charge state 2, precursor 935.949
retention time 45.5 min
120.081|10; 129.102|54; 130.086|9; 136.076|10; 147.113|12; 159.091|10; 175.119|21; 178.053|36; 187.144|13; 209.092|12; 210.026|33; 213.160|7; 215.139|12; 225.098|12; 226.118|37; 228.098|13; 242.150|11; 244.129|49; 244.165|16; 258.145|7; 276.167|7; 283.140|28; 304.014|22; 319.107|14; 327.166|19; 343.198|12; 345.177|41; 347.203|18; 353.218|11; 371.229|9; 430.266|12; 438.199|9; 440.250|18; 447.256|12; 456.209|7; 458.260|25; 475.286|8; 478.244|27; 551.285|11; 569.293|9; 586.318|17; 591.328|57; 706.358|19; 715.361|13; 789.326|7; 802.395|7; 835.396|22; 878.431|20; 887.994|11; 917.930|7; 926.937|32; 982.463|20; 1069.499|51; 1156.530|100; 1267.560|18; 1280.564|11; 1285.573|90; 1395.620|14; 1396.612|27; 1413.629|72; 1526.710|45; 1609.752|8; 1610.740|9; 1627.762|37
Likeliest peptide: DKTLQESSFEDIMATR
P(correct): 99%
Close rivals: n/a
Source protein: Transducin-like enhancer protein 6 (TLE6, Q9H808)
Residues: 112-127
Species: Homo sapiens
Measured neutral mass: 1869.883 Da
Order not shown by the fragments: none
Matched peaks:
y10 1156.530
y11 1285.573
y12 1413.629
y5 591.328
y9 1069.499
b2 244.129
y13 1526.710
b3 345.177
b2-H2O 226.118
y14 1627.762
precursor-H2O^2+ 926.937
y12-NH3 1396.612
y4 478.244
b4 458.260
y7 835.396
y1 175.119
y8 982.463
y15^2+ 878.431
y6 706.358
b3-H2O 327.166
y11-H2O 1267.560
b4-H2O 440.250
y3 347.203
b5 586.318
y12-H2O 1395.620
TL-CO internal 187.144
b6 715.361
a4 430.266
TLQ internal 343.198
TL internal 215.139
b11 1280.564
LQ internal 242.150
imm F 120.081
y14-NH3 1610.740
b5-NH3 569.293
y14-H2O 1609.752
b7 802.395
y2 276.167

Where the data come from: The sample under study is from Homo sapiens. Digestion enzyme: trypsin. Fragmentation: HCD; instrument: Q Exactive HF.